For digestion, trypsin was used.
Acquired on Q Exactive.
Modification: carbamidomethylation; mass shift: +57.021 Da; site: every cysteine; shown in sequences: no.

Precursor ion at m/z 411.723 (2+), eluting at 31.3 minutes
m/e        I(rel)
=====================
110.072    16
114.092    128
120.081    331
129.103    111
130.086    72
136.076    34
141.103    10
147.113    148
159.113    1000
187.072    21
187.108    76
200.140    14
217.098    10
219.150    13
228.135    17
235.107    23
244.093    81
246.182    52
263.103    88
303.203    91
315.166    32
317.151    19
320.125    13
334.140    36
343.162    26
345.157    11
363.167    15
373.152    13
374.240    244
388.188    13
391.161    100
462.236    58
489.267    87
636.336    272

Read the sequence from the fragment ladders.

Neutral precursor mass: 821.431 Da, from m/z 411.723 at charge 2+.

Reading the y ions from the C-terminus, with water plus a proton (19.018) as the start:
y1 147.113: +128.095 = K
y2 246.182: +99.069 = V
y3 303.203: +57.021 = G
y4 374.240: +71.037 = A
y5 489.267: +115.027 = D
y6 636.336: +147.069 = F
From the final y ion to the whole peptide (MH+): 186.10 = a gap that could be S + V

From these steps alone: (186.10 Da)FDAGVK.

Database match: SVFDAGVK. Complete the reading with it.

186.10: SV, 186.100 by calculation
Calculated mass 821.428 Da; observed 821.431 Da.

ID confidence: 0.99
Fragment annotation: 120.081 = Imm-F; 129.103 = y1-H2O; 130.086 = y1-NH3; 147.113 = y1; 159.113 = a2; 187.072 = int. DA; 187.108 = b2; 228.135 = int. AGV; 235.107 = int. FD-CO; 244.093 = int. DAG; 246.182 = y2; 263.103 = int. FD; 303.203 = y3; 334.140 = int. FDA; 343.162 = int. DAGV; 374.240 = y4; 391.161 = int. FDAG; 489.267 = y5; 636.336 = y6